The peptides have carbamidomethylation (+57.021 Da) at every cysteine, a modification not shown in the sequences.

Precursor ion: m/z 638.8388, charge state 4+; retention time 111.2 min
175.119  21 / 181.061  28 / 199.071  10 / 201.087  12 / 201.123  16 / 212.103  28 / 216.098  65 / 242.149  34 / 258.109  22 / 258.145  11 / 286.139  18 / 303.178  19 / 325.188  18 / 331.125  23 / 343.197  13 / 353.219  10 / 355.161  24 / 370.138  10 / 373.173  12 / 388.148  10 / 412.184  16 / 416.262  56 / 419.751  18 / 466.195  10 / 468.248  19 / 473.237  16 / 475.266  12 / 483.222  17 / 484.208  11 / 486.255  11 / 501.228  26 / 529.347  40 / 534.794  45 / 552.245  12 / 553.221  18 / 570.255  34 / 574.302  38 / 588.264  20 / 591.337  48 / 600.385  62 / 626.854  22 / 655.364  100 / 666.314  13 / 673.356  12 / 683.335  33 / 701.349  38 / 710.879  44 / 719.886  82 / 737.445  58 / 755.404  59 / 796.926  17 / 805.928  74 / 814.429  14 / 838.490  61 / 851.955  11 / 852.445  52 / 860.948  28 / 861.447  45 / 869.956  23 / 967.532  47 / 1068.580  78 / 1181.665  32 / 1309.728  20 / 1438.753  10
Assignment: SQDGISLIQTAEGALTETHAILQR, probability 0.99
Formula: C108H182N32O39
Theoretical neutral mass: 2551.3242 Da
Precursor mass error: +0.7 ppm
Intensity explained: 85%
Cleavages seen: 22 of 23
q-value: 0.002
Protein match: Flagellin (hag, P02968)
Protein's organism: Bacillus subtilis
Order not fixed by the main ion series: S1-Q2
Interpreted peaks: 655.364 [y12++], 719.886 [y13++], 1068.580 [y9], 805.928 [y15++], 216.098 [b2], 600.385 [y5], 838.490 [y7], 755.404 [y14++], 737.445 [y6], 416.262 [y3], 591.337 [y10++], 967.532 [y8], 534.794 [y9++], 861.447 [y16-NH3++], 710.879 [y13-H2O++], 529.347 [y4], 701.349 [b7], 242.149 [IQ internal], 570.255 [b6-H2O], 683.335 [b7-H2O], 1181.665 [y10], 860.948 [y16-H2O++], 501.228 [b5], 869.956 [y16++], 331.125 [b3], 626.854 [y11++], 258.109 [AEG internal], 175.119 [y1], 588.264 [b6], 1309.728 [y12], 303.178 [y2], 286.139 [DGI internal], 325.188 [IQT-H2O internal], 419.751 [y7++], 796.926 [y15-H2O++], 483.222 [b5-H2O], 201.123 [IS internal], 473.237 [a5], 814.429 [b8], 343.197 [IQT internal], 475.266 [y8-H2O++], 201.087 [AE internal], 673.356 [a7], 373.173 [DGIS internal], 484.208 [b5-NH3], 258.145 [GIS internal], 199.071 [b2-NH3], 1438.753 [y13], 370.138 [b4-H2O], 388.148 [b4]

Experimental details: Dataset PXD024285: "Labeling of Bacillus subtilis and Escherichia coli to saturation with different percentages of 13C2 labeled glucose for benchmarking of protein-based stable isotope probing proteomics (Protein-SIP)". The study's record names Escherichia coli and Bacillus subtilis subsp. subtilis 6051-HGW. Sample details: strain: ATCC 6051; material: cells; medium: Bacillus minimal medium with glucose; treatment: glucose-2-13C labeling; dose: 0% 13C2 glucose (natural abundance). Digestion enzyme: trypsin. Precursors were fragmented using HCD; instrument: Q Exactive Plus.